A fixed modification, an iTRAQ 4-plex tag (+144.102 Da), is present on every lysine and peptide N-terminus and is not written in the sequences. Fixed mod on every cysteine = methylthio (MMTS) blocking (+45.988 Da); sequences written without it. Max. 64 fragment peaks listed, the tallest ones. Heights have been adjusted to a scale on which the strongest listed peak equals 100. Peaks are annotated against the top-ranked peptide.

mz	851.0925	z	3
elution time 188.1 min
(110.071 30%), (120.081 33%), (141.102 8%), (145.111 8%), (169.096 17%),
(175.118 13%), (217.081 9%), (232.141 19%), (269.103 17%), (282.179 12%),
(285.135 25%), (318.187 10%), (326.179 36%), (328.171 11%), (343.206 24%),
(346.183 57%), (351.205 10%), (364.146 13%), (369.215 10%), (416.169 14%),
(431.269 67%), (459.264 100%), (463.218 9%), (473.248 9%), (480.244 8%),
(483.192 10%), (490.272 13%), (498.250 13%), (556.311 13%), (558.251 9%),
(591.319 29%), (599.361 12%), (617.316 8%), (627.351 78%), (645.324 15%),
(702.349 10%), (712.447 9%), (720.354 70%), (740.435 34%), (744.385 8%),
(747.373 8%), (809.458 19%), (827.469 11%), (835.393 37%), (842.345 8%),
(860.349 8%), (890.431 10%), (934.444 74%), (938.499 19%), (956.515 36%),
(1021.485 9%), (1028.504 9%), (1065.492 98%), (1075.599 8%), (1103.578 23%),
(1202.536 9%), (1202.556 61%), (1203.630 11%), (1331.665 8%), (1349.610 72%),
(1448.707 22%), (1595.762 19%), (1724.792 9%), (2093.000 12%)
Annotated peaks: y1 at 175.118, y3 at 343.206, y4 at 490.272, y5 at 591.319, y6 at 720.354, y7 at 835.393, y8 at 934.444, y9 at 1065.492, y10 at 1202.556, y11 at 1349.610, y12 at 1448.707, y13 at 1595.762, y14 at 1724.792, y18 at 2093.000, b1 at 232.141, b2 at 346.183, b3 at 459.264, b4 at 556.311, b5 at 627.351, b6 at 740.435, b7 at 827.469, b8 at 956.515, b9 at 1103.578, y3-NH3 at 326.179, y4-NH3 at 473.248, y6-H2O at 702.349, b2-H2O at 328.171, b7-H2O at 809.458, b8-H2O at 938.499, a2 at 318.187, a3 at 431.269, a5 at 599.361, internal PA-CO at 141.102, internal PA at 169.096, internal SE at 217.081, internal HM at 269.103, internal LPA at 282.179, internal SEF at 364.146, internal FHM at 416.169, internal SEFV at 463.218, internal PAISE at 498.250, H immonium at 110.071, F immonium at 120.081
Proposed peptides:
1. SNLPAISEFVFHMVDETFPAR [0.99]
Mods: only the fixed ones
Error: -5.6 ppm
Intensity explained: 86%
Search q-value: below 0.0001
Protein: Aconitate hydratase A (DN052_06115, A0A2W1K6Y0)
Organism: Acidithiobacillus ferrooxidans
Order taken from the database: P19-A20

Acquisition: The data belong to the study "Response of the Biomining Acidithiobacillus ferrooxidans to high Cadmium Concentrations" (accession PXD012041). Material from Acidithiobacillus ferrooxidans ATCC 53993 was analysed. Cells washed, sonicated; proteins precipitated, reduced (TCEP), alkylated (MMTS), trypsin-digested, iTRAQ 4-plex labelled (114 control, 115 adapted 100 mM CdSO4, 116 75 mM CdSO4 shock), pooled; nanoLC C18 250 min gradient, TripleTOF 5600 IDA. Sample conditions: strain: ATCC 53993; material: cells; itraq mix: control (114), adapted to 100 mM CdSO4 (115), 60 min shock in 75 mM CdSO4 (116). Proteolysis: trypsin. The mass spectrometer was TripleTOF 5600.